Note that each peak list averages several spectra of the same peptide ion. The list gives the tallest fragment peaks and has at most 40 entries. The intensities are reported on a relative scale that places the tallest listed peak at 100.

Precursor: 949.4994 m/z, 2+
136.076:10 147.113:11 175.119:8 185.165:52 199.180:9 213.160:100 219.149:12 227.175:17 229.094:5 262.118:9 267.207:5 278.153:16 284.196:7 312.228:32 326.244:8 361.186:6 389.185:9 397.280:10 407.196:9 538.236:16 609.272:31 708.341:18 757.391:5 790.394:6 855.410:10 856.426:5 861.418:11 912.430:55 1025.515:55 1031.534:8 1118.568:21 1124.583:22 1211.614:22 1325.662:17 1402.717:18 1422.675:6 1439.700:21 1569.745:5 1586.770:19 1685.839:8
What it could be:
1) IVVFNNSVLGFVAMEMK (prob. 0.99)
Modifications: none
Source protein: Pyruvate dehydrogenase [ubiquinone] (poxB, P07003)
Position in protein: 455-471
Organism: Escherichia coli
Order not shown by the fragments: I1-V2
Assignments: 147.113 y1, 278.153 y2, 407.196 y3, 538.236 y4, 609.272 y5, 708.341 y6, 855.410 y7, 912.430 y8, 1025.515 y9, 1124.583 y10, 1211.614 y11, 1325.662 y12, 1439.700 y13, 1586.770 y14, 1685.839 y15, 213.160 b2, 312.228 b3, 389.185 y3-H2O, 1422.675 y13-NH3, 1569.745 y14-NH3, 757.391 b7-NH3, 185.165 a2, 229.094 NN internal, 262.118 FN internal, 361.186 VFN internal, 856.426 y7 isotope

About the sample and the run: The sample is from Escherichia coli. Dissociation method: HCD.